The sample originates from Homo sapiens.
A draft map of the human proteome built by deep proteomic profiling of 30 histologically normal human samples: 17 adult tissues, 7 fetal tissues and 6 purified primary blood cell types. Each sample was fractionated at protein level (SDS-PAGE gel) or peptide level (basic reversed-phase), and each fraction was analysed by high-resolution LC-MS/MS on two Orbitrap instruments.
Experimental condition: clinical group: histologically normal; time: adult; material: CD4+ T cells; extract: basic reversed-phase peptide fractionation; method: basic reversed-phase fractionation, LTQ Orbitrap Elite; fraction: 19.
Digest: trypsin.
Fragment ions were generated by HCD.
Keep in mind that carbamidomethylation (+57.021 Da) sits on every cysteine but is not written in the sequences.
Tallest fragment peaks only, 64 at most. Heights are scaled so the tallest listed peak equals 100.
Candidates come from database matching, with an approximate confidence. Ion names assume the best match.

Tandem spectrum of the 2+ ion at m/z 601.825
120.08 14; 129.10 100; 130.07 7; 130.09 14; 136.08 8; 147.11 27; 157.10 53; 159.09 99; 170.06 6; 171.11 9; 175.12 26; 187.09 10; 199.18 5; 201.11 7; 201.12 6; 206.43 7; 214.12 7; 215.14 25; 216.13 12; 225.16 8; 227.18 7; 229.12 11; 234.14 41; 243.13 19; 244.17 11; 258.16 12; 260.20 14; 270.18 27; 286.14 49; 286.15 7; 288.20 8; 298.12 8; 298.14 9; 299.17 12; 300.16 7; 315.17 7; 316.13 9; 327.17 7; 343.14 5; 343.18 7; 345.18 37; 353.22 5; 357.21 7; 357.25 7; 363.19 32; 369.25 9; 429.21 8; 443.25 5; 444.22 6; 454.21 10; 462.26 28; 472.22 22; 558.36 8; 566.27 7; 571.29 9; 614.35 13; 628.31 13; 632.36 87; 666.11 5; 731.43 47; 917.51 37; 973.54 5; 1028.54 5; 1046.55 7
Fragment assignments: 147.11 y1 | 234.14 y2 | 363.19 y3 | 462.26 y4 | 632.36 y6 | 731.43 y7 | 917.51 y8 | 1046.55 y9 | 157.10 b1 | 286.14 b2 | 472.22 b3 | 571.29 b4 | 628.31 b5 | 130.09 y1-NH3 | 216.13 y2-H2O | 345.18 y3-H2O | 614.35 y6-H2O | 357.21 y7-H2O²⁺ | 1028.54 y9-H2O | 454.21 b3-H2O | 129.10 a1 | 444.22 a3 | 171.11 internal GL | 201.12 internal VE-CO | 229.12 internal VE | 258.16 internal WV-CO | 270.18 internal VGL | 286.15 internal WV | 298.12 internal EW-H2O | 316.13 internal EW | 343.18 internal WVG | 369.25 internal VGLV | 159.09 immonium W
Peptide: [Carbamyl]-LEWVGLVESK (prob. 0.99)
Modifications: carbamylation on the N-terminus
Chemical formula: C55H87N13O17
Backbone bonds with an ion: 9 of 9
Stretches of unproven order: none